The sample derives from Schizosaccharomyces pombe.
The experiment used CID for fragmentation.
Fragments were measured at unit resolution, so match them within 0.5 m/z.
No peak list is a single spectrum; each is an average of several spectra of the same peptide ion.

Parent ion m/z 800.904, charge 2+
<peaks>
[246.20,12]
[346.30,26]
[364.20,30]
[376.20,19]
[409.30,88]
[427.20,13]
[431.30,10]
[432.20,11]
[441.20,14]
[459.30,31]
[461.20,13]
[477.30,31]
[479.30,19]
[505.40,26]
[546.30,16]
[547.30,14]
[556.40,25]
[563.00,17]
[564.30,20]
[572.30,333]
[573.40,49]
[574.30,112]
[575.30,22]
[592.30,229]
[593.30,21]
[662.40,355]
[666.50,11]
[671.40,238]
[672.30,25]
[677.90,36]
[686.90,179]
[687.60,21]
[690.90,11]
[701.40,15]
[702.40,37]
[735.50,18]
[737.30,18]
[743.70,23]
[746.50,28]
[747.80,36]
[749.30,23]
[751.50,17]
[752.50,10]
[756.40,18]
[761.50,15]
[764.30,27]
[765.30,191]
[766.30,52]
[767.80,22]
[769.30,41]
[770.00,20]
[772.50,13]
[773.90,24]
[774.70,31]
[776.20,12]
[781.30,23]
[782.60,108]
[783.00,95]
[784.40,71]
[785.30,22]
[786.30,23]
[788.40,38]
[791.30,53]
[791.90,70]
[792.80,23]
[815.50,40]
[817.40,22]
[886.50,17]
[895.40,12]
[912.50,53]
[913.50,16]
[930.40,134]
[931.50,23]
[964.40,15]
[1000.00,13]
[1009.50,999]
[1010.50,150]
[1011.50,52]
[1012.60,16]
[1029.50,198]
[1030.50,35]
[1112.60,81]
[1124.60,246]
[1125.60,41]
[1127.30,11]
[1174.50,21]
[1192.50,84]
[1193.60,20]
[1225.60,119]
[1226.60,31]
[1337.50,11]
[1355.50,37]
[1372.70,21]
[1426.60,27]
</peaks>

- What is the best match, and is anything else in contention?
  LDFTDPQIVYYAR
Certainty: firm
Other possibilities: n/a

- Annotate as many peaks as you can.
  409.30,y3
572.30,y4
671.40,y5
784.40,y6
1009.50,y8
505.40,y8²⁺
1124.60,y9
1225.60,y10
1372.70,y11
686.90,y11²⁺
477.30,b4
592.30,b5
817.40,b7
930.40,b8
1029.50,b9
1192.50,b10
1426.60,b12
459.30,b4-H2O
574.30,b5-H2O
1174.50,b10-H2O
564.30,a5
791.90,precursor-H2O²⁺
573.40,y4 13C
575.30,b5-H2O 13C
593.30,b5 13C
672.30,y5 13C
785.30,y6 13C
931.50,b8 13C
1010.50,y8 13C
1030.50,b9 13C
1125.60,y9 13C
1193.60,b10 13C
1226.60,y10 13C

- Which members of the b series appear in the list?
  b4, b5, b7, b8, b9, b10 and b12.

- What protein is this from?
  Uncharacterized protein C589.06c (SPAC589.06c, Q9HDZ8), residues 21 to 33.

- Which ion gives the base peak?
  m/z 1009.50 is due to y8, that is, the last 8 residues (PQIVYYAR), charge 1+.

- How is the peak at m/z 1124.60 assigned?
  The annotation at m/z 1124.60 is y9, which stands for the last 9 residues (DPQIVYYAR), charge 1+.